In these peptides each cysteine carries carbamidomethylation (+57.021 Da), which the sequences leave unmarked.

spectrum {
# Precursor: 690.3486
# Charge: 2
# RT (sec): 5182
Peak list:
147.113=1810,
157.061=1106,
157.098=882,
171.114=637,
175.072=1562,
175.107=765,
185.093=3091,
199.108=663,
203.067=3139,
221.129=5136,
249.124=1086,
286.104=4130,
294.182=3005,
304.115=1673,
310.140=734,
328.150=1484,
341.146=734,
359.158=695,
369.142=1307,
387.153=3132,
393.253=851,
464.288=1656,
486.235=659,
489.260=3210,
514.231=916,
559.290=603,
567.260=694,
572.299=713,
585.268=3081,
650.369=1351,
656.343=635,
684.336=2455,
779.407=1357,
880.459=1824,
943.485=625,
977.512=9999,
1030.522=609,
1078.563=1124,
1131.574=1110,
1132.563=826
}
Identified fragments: 147.113: y1 +K; 294.182: y2 +F; 943.485: y8; 1030.522: y9 +S; 1131.574: y10 +T; 249.124: b2 +TF; 221.129: a2
Call: TFTSSTNSLFFK (90%)
Modifications: none
Precursor error: +4.2 ppm
Intensity explained: 19%
Backbone bonds with an ion: 5 of 11
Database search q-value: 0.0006
Organism: Bombyx mori
Stretches of unproven order: T1-F2, S5-F10
Probable second peptide in the scan: SDTTPTEWAVFK [z=2] - 203.067: b2; 304.115: b3; 393.253: y3; 464.288: y4; 650.369: y5; 779.407: y6; 880.459: y7; 977.512: y8; 1078.563: y9

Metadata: The sample under study is from Bombyx mori. Developmental time course of the silkworm Bombyx mori covering egg, larval, pupal and adult stages, profiled by paired proteomics and 3' RNA-seq from the same whole-animal samples. Five pooled replicates per timepoint were measured by label-free single-shot proteomics to characterise stage-specific protein dynamics and compare them with transcripts and with Drosophila melanogaster. Sample conditions: material: whole animal; time: pupa, day 3 post-pupation; stage: pupa. The peptides result from digestion with trypsin. Peptides were fragmented with HCD and the spectra were recorded on Orbitrap Exploris 480.